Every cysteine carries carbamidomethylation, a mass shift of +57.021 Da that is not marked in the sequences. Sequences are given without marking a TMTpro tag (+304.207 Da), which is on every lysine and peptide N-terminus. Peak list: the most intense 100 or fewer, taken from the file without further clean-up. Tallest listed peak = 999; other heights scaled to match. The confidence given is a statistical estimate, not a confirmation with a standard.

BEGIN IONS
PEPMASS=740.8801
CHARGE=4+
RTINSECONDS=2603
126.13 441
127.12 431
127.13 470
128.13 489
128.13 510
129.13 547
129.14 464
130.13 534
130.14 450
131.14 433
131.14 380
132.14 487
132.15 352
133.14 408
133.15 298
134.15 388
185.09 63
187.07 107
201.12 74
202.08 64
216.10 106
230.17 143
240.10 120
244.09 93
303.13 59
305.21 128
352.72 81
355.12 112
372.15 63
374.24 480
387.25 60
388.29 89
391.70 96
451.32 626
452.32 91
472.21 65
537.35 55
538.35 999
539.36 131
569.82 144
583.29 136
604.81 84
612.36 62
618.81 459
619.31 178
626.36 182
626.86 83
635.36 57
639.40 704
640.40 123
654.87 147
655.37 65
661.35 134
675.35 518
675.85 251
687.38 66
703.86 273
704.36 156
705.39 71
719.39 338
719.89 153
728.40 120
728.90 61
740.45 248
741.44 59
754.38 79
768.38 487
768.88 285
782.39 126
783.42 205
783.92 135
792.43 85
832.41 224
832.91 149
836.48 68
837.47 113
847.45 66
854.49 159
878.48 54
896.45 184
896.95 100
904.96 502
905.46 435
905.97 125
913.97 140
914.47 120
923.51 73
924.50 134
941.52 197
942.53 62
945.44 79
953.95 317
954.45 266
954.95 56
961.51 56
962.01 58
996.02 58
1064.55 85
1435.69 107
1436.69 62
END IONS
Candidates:
* S(+79.97)PGRPTQGALGEQQDLSNTTSK (confidence 99%)
Modifications: phosphorylation on S1; Elemental formula: C108[13C]14H205N32[15N]4O46P; Calculated monoisotopic mass: 2959.4897 Da; Matched intensity: 85%; Cleavages seen: 14 of 21; Protein match: Transcriptional activator GLI3 (GLI3, P10071); Precursor neutral mass: 2959.491 Da; Order not shown by the fragments: P2-R4, P5-G8, Q14-D15, N18-T19
Fragment ions: 126.13 (tag reporter), 127.12 (tag reporter), 127.13 (tag reporter), 128.13 (tag reporter), 128.13 (tag reporter), 129.13 (tag reporter), 129.14 (tag reporter), 130.13 (tag reporter), 130.14 (tag reporter), 131.14 (tag reporter), 131.14 (tag reporter), 132.14 (tag reporter), 132.15 (tag reporter), 133.14 (tag reporter), 133.15 (tag reporter), 134.15 (tag reporter), 187.07 (internal GE), 201.12 (internal LS), 202.08 (internal SN), 216.10 (internal NT), 244.09 (internal QD), 303.13 (internal SNT), 305.21 (intact tag), 372.15 (internal QQD), 391.70 (b4^2), 451.32 (y1), 452.32 (y1 13C), 472.21 (b1), 538.35 (y2), 539.36 (y2 13C), 569.82 (b9-98^2), 583.29 (b8^2), 618.81 (b9^2), 619.31 (b9^2 13C), 626.36 (b10-98^2), 626.86 (b10-98^2 13C), 639.40 (y3), 640.40 (y3 13C), 654.87 (b11-98^2), 655.37 (b11-98^2 13C), 675.35 (b10^2), 675.85 (b10^2 13C), 703.86 (b11^2), 704.36 (b11^2 13C), 719.39 (b12-98^2), 719.89 (b12-98^2 13C), 768.38 (b12^2), 768.88 (b12^2 13C), 782.39 (b4), 783.42 (b13-98^2), 783.92 (b13-98^2 13C), 832.41 (b13^2), 832.91 (b13^2 13C), 836.48 (y5-18), 837.47 (y5-17), 847.45 (b14-98^2), 854.49 (y5), 904.96 (b15-98^2), 905.46 (b15-98^2 13C), 905.97 (b15-98^2 13C2), 923.51 (y6-18), 924.50 (y6-17), 941.52 (y6), 942.53 (y6 13C), 945.44 (b15-17^2), 953.95 (b15^2), 954.45 (b15^2 13C), 954.95 (b15^2 13C2), 961.51 (b16-98^2), 962.01 (b16-98^2 13C)

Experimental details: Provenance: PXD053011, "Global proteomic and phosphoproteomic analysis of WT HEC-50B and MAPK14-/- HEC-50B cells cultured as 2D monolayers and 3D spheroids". Organism of origin: Homo sapiens. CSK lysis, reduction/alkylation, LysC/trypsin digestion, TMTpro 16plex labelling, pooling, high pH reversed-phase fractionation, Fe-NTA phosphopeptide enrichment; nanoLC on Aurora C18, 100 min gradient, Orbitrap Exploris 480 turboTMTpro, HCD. Recorded for this sample: strain: HEC-50B; material: cells; time: 12 days culture; extract: phosphopeptides (Fe-NTA enrichment); mixed conditions: wild type and MAPK14 knockout, 2D monolayer and 3D spheroid; fraction: 2. Proteins were subjected to digestion with trypsin. Instrument used: Orbitrap Exploris 480. Fragmentation used: HCD.